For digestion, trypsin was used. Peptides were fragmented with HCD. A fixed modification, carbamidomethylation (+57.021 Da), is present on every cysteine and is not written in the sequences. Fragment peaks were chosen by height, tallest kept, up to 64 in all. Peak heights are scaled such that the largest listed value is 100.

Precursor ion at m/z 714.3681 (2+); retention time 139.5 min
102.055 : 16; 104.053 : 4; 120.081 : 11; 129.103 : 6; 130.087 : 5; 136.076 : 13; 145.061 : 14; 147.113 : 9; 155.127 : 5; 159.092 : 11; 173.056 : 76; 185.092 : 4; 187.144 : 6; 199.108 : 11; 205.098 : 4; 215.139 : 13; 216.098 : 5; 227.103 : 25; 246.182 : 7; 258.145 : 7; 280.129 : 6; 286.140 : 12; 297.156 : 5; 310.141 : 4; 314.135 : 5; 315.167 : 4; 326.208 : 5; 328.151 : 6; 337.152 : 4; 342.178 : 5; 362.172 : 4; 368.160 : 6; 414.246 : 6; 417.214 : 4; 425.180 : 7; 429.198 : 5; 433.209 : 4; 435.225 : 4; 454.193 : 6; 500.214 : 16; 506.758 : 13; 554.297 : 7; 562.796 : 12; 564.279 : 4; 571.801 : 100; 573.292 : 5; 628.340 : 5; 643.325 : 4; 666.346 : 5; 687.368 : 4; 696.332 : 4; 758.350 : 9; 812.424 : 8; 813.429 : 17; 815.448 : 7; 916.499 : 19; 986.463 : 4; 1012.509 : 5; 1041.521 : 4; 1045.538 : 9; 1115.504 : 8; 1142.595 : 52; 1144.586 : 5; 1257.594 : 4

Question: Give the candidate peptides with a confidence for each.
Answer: (carb)-EIPETTPIEEVK
Conf.: 0.99
Not ruled out: none found

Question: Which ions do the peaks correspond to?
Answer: 147.113 y1; 246.182 y2; 815.448 y7; 916.499 y8; 1045.538 y9; 1142.595 y10; 571.801 y10²⁺; 628.340 y11²⁺; 173.056 b1; 286.140 b2; 129.103 y1-H2O; 130.087 y1-NH3; 562.796 y10-H2O²⁺; 145.061 a1; 258.145 a2; 199.108 TP internal; 227.103 PE internal; 310.141 PET-H2O internal; 328.151 PET internal; 429.198 PETT internal; 102.055 imm. E

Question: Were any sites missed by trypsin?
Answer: Count: 0.